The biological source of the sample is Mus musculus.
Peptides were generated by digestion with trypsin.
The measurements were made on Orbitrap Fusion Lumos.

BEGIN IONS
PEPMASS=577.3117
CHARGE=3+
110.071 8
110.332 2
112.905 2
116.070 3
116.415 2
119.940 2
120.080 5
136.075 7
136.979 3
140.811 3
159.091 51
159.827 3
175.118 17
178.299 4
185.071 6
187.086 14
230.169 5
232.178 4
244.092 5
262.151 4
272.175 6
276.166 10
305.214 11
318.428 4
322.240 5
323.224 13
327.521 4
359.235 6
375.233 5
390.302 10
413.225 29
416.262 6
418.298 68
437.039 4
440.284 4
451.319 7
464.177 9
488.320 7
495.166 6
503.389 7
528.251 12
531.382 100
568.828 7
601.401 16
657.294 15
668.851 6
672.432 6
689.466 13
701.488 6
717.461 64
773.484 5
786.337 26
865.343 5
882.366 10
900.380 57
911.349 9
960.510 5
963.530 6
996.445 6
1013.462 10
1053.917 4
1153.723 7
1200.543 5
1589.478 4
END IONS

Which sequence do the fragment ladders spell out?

Precursor m/z 577.3117 at 3+ works out to 1728.913 Da neutral mass.

From the C-terminus, the y series, with water plus one proton (19.018) as its origin:
y1 175.118: +156.100 = R
y2 276.166: +101.048 = T
y3 413.225: +137.059 = H
y4 528.251: +115.026 = D
y5 657.294: +129.043 = E
y6 786.337: +129.043 = E
y7 900.380: +114.043 = N
y8 1013.462: +113.082 = L/I
Remainder from the last y ion to MH+: 716.46 = an unresolved gap

b ladder as read from the N-terminus, with a proton (1.007) as the base:
b1 418.298: +417.291 = L/I with the terminal +304.21
b2 531.382: +113.084 = L/I
b3 717.461: +186.079 = W

matched_peptide = [+304.2071]-LIWINEEDHTR; calculated_mass = 1728.912 Da. Caveat: nothing in these steps tells L from I.

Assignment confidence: 99%
Annotated peaks:
* 175.118 = y1
* 276.166 = y2
* 413.225 = y3
* 528.251 = y4
* 657.294 = y5
* 786.337 = y6
* 900.380 = y7
* 1013.462 = y8
* 418.298 = b1
* 531.382 = b2
* 717.461 = b3
* 882.366 = y7-H2O
* 996.445 = y8-NH3
* 390.302 = a1
* 503.389 = a2
* 689.466 = a3
* 244.092 = int NE
* 110.071 = Imm-H
* 159.091 = Imm-W
* 305.214 = whole tag